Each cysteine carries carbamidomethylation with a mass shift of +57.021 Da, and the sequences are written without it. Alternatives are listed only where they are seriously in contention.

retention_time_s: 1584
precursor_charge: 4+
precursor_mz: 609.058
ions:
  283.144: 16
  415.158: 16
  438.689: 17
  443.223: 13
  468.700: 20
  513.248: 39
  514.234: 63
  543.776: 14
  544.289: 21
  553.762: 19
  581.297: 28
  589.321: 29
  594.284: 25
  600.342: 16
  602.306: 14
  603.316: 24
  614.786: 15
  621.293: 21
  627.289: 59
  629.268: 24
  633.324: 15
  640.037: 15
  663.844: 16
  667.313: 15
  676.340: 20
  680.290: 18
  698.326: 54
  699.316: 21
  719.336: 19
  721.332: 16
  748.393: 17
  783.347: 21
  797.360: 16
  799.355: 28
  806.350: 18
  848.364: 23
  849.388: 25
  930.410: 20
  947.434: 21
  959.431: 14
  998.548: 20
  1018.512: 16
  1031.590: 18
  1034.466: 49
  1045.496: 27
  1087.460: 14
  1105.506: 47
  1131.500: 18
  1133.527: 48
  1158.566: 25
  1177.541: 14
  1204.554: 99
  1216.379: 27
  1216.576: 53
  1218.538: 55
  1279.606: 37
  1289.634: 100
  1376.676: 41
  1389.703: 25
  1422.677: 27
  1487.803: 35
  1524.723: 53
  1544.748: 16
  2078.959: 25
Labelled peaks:
* 513.25 = y(5)
* 627.29 = y(6)
* 698.33 = y(7)
* 799.36 = y(8)
* 1045.50 = y(10)
* 2078.96 = y(19)
* 1289.63 = b(12)
* 1018.51 = b(19)++
* 797.36 = y(15)-NH3++
Possible peptides:
- ALGISPFHEHAEVVFTANDS(-18.01)GPR	outside chance
- ALGISPFHEHAEVVFTAND(-18.01)SGPR	outside chance
The peaks do not settle the modification site.
Neutral mass: 2432.203 Da

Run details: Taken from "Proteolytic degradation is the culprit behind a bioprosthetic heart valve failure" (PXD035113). Sample source (organism): Homo sapiens. Digestion enzyme: trypsin. MS used: maXis.